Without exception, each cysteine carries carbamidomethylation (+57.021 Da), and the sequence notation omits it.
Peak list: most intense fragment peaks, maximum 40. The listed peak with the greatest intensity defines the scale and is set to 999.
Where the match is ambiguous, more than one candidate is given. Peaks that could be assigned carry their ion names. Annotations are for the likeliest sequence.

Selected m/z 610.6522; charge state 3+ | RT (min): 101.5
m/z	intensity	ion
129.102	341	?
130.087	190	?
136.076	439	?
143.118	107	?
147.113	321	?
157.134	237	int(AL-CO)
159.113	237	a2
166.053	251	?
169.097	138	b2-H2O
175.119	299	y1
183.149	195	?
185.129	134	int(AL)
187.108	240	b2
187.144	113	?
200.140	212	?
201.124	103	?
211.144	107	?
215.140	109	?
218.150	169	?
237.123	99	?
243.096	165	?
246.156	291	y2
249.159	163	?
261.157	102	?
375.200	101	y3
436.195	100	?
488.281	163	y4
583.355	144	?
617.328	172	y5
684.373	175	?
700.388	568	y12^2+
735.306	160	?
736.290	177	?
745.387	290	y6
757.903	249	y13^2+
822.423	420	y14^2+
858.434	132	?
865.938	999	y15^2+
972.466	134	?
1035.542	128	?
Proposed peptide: VSEDSRLNALQELEAR (0.98)
PTMs: none
Formula: C75H128N24O29
Theoretical neutral mass: 1828.9279 Da
Precursor error: +3.7 ppm
Matched intensity: 51%
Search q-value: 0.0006
From protein: Rootletin-like coiled-coil domain-containing protein (lfi-1, A0A5E4LWV7)
Species: Caenorhabditis elegans
Measured neutral mass: 1828.935 Da
Residues the ladder does not order: S5-L10

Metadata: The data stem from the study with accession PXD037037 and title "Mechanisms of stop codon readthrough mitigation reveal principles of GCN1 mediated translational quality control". The study covers Caenorhabditis elegans and Homo sapiens. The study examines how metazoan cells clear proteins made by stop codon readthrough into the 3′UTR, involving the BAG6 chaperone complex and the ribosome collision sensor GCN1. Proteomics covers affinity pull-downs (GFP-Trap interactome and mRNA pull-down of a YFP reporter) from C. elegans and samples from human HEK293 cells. Proteolysis was carried out with trypsin. The measurements used Q Exactive HF as the mass spectrometer and HCD for fragmentation.